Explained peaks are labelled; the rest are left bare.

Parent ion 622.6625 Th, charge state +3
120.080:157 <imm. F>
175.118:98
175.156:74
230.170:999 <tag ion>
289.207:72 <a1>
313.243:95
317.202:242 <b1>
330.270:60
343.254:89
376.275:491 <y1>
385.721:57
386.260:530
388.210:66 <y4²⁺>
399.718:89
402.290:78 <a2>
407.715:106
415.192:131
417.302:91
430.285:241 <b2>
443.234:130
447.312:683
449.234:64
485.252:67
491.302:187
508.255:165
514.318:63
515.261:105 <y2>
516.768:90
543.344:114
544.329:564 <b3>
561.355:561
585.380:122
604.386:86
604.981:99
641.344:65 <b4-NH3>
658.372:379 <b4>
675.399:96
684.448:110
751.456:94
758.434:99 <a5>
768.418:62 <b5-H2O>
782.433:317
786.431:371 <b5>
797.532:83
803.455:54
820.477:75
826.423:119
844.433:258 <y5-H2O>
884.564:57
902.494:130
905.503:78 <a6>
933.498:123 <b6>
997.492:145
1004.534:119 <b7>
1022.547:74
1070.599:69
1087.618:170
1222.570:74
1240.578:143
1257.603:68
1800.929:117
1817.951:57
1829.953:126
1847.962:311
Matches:
  [TMT6plex]-SLNNQFASFIDK[TMT6plex] plus an aluminium ion in place of three protons (+23.958 Da), site not determined: 0.90
Neutral mass: 1864.966 Da

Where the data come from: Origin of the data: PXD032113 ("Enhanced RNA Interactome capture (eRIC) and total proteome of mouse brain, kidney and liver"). The material is from Mus musculus. Organ cryosections UV-crosslinked (254 nm) or not, lysed, poly(A) RNPs captured on LNA2.T beads and RNase-eluted; SP3 digestion, TMT10plex labelling, high-pH fractionation; nano-LC C18 on Orbitrap Fusion Lumos, positive DDA. Cleaved with trypsin. The peptides were measured on Orbitrap Fusion Lumos.